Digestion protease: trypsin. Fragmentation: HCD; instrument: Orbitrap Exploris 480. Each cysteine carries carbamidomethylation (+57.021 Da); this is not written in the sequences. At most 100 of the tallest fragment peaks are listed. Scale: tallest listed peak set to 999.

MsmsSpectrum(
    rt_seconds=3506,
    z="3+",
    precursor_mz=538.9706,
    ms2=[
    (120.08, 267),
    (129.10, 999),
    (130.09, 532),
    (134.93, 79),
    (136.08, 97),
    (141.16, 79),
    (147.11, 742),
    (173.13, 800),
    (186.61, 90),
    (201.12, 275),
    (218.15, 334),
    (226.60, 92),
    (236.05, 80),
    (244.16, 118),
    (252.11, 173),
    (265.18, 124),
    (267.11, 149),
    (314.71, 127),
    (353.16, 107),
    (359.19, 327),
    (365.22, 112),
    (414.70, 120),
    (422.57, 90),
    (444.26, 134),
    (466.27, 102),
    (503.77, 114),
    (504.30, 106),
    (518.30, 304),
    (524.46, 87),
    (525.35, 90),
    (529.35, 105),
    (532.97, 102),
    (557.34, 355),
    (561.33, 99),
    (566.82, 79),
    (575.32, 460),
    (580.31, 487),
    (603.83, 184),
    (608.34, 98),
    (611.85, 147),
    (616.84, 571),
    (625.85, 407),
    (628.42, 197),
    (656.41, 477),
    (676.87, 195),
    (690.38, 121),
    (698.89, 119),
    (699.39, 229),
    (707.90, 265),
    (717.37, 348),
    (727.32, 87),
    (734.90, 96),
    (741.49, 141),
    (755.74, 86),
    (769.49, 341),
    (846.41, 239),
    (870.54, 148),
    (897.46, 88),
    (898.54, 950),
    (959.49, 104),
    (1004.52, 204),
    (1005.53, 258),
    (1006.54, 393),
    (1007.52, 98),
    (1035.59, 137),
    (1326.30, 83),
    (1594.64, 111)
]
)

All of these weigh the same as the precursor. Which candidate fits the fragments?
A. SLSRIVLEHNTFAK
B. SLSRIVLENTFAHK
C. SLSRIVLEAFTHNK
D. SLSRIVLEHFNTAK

A = SLSRIVLEHNTFAK.

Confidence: 99%
Ion assignments: 120.08 = imm F | 129.10 = y1-18 | 130.09 = y1-17 | 147.11 = y1 | 173.13 = a2 | 201.12 = b2 | 218.15 = y2 | 252.11 = internal HN | 267.11 = internal EH | 353.16 = internal HNT | 359.19 = y6^2 | 365.22 = y3 | 414.70 = y7-18^2 | 444.26 = b4 | 466.27 = y4 | 518.30 = b9^2 | 529.35 = a5 | 532.97 = precursor-18^3 | 557.34 = b5 | 575.32 = b10^2 | 580.31 = y5 | 616.84 = b11-18^2 | 625.85 = b11^2 | 628.42 = a6 | 656.41 = b6 | 690.38 = b12-18^2 | 698.89 = y12-18^2 | 699.39 = b12^2 | 707.90 = y12^2 | 717.37 = y6 | 734.90 = b13^2 | 741.49 = a7 | 769.49 = b7 | 846.41 = y7 | 870.54 = a8 | 898.54 = b8 | 959.49 = y8 | 1035.59 = b9